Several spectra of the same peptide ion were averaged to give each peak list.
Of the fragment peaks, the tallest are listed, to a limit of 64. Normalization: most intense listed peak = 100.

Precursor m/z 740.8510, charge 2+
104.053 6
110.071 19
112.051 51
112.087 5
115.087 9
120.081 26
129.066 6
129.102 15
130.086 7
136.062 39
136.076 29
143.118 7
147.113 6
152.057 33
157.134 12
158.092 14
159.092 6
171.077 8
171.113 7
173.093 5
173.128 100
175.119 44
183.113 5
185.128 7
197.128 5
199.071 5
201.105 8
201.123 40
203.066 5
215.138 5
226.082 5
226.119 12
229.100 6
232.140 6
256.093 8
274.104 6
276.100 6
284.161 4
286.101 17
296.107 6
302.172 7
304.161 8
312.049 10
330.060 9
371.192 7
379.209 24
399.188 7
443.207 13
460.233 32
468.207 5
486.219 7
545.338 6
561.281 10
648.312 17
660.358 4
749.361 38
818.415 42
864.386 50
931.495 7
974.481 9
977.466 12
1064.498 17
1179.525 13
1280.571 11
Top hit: SLTDSIDTSTPMGR
Reliability: 0.99
Mods: none
Elemental formula: C59H101N17O25S
Explained intensity: 50%
Organism: Escherichia coli
Ion assignments:
104.05	Imm-M
112.09	Imm-R-NH3
158.09	y1-NH3
173.13	a2
175.12	y1
183.11	b2-H2O
197.13	int(LT-H2O)
201.11	int(PM-CO)
201.12	b2
203.07	int(DS)
215.14	int(LT)
229.10	int(PM)
232.14	y2
284.16	b3-H2O
302.17	b3
399.19	b4-H2O
443.21	y4-NH3
460.23	y4
486.22	b5-H2O
561.28	y5
648.31	y6
749.36	y7
864.39	y8
977.47	y9
1064.50	y10
1179.53	y11
1280.57	y12

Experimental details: Species sampled: Escherichia coli. Peptide fragmentation: HCD.